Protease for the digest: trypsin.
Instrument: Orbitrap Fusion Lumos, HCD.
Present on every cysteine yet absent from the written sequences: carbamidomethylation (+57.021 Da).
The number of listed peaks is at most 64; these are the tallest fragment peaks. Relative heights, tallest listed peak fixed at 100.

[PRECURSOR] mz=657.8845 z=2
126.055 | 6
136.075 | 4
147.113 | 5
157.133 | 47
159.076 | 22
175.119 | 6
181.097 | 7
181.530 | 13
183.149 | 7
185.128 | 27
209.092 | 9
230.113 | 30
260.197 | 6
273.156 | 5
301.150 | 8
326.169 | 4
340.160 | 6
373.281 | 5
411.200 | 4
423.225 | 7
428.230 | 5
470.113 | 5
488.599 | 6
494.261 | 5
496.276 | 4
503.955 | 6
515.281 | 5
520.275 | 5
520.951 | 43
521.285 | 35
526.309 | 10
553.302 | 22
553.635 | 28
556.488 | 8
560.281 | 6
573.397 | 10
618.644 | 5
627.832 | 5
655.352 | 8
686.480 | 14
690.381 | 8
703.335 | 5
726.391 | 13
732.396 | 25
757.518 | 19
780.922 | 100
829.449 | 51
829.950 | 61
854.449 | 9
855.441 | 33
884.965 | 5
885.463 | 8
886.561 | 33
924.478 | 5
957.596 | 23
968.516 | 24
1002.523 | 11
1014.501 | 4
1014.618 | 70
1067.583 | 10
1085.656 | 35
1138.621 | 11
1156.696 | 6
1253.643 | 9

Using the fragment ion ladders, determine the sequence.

From precursor m/z 657.8845 and charge 2+, the neutral mass comes to 1313.754 Da.

Start at 19.018 (water plus a proton) and follow the y series from the C-terminus:
y1 147.113: +128.095 = K
y2 260.197: +113.084 = L/I
y3 373.281: +113.084 = L/I
y5 573.397: +200.116 = maybe L/I + S, or T + V; order not shown
y6 686.480: +113.083 = L/I
y7 757.518: +71.038 = A
y8 886.561: +129.043 = E
y9 957.596: +71.035 = A
y10 1014.618: +57.022 = G
y11 1085.656: +71.038 = A
y12 1156.696: +71.040 = A
Subtracting the last y ion from MH+: 158.07 = maybe A + S, or G + T; order not shown

The b ladder begins at 1.007 (a proton) and is read from the N-terminus:
b2 159.076: +158.069 = maybe A + S, or G + T; order not shown
b3 230.113: +71.037 = A
b4 301.150: +71.037 = A

Together the steps give [158.069]AAGAEAL[200.116]LLK, with each open stretch written as its mass. I and L are not distinguished.

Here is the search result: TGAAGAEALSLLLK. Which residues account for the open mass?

- TG: calculated 158.069, observed 158.069
- SL: calculated 200.116, observed 200.116
Whole peptide: calculated 1313.755 Da, measured 1313.754.

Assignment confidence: high
Matched peaks: 147.113 -> y1, 159.076 -> b2, 230.113 -> b3, 260.197 -> y2, 273.156 -> a4, 301.150 -> b4, 340.160 -> b5-H2O, 373.281 -> y3, 411.200 -> b6-H2O, 573.397 -> y5, 686.480 -> y6, 757.518 -> y7, 886.561 -> y8, 924.478 -> b11-H2O, 957.596 -> y9, 1014.618 -> y10, 1085.656 -> y11, 1156.696 -> y12
Another precursor seems to contribute: AIEPPPLDAVIEAEHTLR (3+, m/z 657.69): 175.119 -> y1, 185.128 -> b2, 526.309 -> y4, 655.352 -> y5, 726.391 -> y6, 968.516 -> y8, 1067.583 -> y9, 1138.621 -> y10, 1253.643 -> y11